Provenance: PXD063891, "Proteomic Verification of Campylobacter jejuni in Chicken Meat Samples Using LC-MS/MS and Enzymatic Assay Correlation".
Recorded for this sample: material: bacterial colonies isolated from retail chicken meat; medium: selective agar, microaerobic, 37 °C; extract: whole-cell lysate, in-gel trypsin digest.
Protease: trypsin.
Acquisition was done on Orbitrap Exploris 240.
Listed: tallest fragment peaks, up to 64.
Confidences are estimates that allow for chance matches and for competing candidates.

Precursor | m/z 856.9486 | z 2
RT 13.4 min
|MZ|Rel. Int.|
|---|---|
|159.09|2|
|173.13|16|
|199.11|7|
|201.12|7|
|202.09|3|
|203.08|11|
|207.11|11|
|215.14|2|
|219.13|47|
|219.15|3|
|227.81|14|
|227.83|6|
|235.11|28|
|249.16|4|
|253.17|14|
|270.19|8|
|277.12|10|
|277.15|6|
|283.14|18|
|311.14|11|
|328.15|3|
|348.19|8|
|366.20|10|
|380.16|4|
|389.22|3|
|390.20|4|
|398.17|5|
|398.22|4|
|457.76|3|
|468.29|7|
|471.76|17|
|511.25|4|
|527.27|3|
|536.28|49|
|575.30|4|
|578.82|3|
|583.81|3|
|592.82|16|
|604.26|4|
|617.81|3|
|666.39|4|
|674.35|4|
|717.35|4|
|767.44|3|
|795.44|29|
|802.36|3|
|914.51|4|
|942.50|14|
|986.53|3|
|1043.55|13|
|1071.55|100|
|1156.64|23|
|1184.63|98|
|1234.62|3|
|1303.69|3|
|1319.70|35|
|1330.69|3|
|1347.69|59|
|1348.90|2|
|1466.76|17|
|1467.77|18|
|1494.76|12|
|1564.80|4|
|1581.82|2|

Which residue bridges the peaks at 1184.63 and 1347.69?
That is a gap of 163.06, so it matches tyrosine (Y) (residue mass 163.06).

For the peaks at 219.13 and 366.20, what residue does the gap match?
The gap equals 147.07 and corresponds to phenylalanine (F), which has a residue mass of 147.07.

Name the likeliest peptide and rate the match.
LRPTPTEFELYFSI
Posterior probability: 99%

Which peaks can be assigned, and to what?
y(2)+ = 219.13, y(3)+ = 366.20, b(2)+ = 270.19, b(4)+ = 468.29, b(6)+ = 666.39, b(7)+ = 795.44, b(7)++ = 398.22, b(8)+ = 942.50, b(8)++ = 471.76, b(9)+ = 1071.55, b(9)++ = 536.28, b(10)+ = 1184.63, b(10)++ = 592.82, b(11)+ = 1347.69, b(11)++ = 674.35, b(12)+ = 1494.76, y(2)-H2O+ = 201.12, y(3)-H2O+ = 348.19, y(4)-H2O+ = 511.25, b(2)-NH3+ = 253.17, b(7)-H2O++ = 389.22, b(9)-H2O++ = 527.27, b(10)-H2O++ = 583.81, a(7)+ = 767.44, a(8)+ = 914.51, a(9)+ = 1043.55, a(10)+ = 1156.64, a(11)+ = 1319.70, a(12)+ = 1466.76, internal PT = 199.11, internal FS-CO = 207.11, internal FS = 235.11, internal LY-CO = 249.16, internal EF = 277.12, internal LY = 277.15, internal YF-CO = 283.14, internal YF = 311.14, internal PTE = 328.15, internal YFS-H2O = 380.16, internal FEL = 390.20, internal YFS = 398.17, internal PTEFE = 604.26, internal PTEFEL = 717.35, a(12)+ isotope = 1467.77